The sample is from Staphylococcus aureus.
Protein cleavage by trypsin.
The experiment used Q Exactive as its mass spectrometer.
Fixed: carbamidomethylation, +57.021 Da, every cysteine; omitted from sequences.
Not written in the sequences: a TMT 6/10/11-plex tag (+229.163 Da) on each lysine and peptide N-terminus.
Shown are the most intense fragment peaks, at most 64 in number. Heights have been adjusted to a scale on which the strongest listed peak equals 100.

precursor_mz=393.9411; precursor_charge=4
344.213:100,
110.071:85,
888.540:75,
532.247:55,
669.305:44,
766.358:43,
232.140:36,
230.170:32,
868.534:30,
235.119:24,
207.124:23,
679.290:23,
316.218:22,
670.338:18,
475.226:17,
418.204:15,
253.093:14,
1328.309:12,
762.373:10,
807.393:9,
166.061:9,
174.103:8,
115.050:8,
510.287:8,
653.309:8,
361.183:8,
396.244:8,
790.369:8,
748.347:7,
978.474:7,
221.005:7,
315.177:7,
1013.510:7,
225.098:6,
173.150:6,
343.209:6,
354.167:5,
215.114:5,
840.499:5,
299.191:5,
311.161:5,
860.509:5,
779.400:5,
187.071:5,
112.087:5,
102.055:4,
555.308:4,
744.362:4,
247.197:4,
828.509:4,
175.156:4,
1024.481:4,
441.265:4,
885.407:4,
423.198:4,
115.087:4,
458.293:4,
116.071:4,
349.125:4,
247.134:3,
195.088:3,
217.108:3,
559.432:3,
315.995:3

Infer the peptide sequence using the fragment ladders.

The neutral mass calculated from the precursor m/z 393.9411 and charge 4+ is 1571.735 Da.

y ions: C-terminus first, starting mass water plus a proton (19.018):
y2 232.140: +213.122 = possibly G + R, or N + V
y3 361.183: +129.043 = E
y4 418.204: +57.021 = G
y5 475.226: +57.022 = G
y6 532.247: +57.021 = G
y7 669.305: +137.058 = H
y8 766.358: +97.053 = P
Last y ion to whole peptide (MH+): 806.38 = an unread stretch

b ladder from the N-terminus, baseline proton = 1.007:
b1 344.213: +343.206 = N with the terminal +229.16
b2 441.265: +97.052 = P
b3 555.308: +114.043 = N
b4 670.338: +115.030 = D
b5 807.393: +137.055 = H

From these steps alone: NPNDHPHGGGE[213.122 Da].

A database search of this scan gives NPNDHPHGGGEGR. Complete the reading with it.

- GR: calculated 213.123, observed 213.122
The peptide's calculated mass is 1571.739 Da.

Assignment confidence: 0.99
Assigned peaks:
  232.14 y2
  361.18 y3
  418.20 y4
  475.23 y5
  532.25 y6
  669.31 y7
  766.36 y8
  344.21 b1
  441.27 b2
  555.31 b3
  670.34 b4
  807.39 b5
  215.11 y2-NH3
  748.35 y8-H2O
  885.41 y9-H2O
  653.31 b4-NH3
  790.37 b5-NH3
  1024.48 b7-NH3
  316.22 a1
  779.40 a5
  115.05 int. GG
  187.07 int. GE
  195.09 int. HG
  207.12 int. HP-CO
  225.10 int. DH-CO
  235.12 int. HP
  253.09 int. DH
  102.06 immonium E
  110.07 immonium H
  112.09 immonium R-NH3
  230.17 cleaved tag